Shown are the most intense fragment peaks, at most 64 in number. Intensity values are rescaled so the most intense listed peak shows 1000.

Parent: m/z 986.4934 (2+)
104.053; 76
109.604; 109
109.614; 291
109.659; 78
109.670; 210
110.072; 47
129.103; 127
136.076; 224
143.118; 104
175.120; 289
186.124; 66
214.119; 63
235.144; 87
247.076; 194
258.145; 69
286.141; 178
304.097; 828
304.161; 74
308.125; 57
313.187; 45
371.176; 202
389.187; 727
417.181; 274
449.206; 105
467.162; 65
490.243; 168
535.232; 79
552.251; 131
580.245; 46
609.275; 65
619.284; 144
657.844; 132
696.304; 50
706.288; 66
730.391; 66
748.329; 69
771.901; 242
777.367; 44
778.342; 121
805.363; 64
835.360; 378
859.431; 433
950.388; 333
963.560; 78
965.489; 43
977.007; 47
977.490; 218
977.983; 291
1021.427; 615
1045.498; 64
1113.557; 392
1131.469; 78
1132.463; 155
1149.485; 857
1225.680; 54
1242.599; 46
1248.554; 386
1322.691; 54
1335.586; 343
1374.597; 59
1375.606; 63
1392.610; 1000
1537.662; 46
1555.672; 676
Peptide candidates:
#1 ISNDVERIADEAANVAER (90%)
Modifications: none
Theoretical neutral mass: 1970.9657 Da
Error: +3.3 ppm
Share of listed intensity explained: 18%
Bonds covered: 7 of 17
Protein match: Phosphate-specific transport system accessory protein PhoU (DVU_1475, Q72C09)
Species: Nitratidesulfovibrio vulgaris
Assignments:
mz,ion
175.120,y1
304.161,y2
657.844,y12 2+
730.391,y7
771.901,y14 2+
859.431,y8
977.490,p-H2O 2+
977.983,p-NH3 2+
1045.498,y10
1113.557,b10
1242.599,b11
Probably co-isolated: MDGIYGSVQADSEEWER [z=2] - b2 247.076, b3 304.097, b4 417.181, y3 490.243, b5 580.245, y4 619.284, y5 748.329, y6 835.360, y7 950.388, y8 1021.427, y9 1149.485, y10 1248.554, y11 1335.586, y12 1392.610, y13 1555.672

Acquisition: Species listed for the study: Nitratidesulfovibrio vulgaris str. Hildenborough and Methanococcus maripaludis S2. Recorded for this sample: material: whole cells; medium: CCMA medium, anaerobic, 37 °C; time: stationary phase. Peptides were produced with trypsin as the protease. Instrument: Orbitrap Exploris 480; fragmentation: HCD.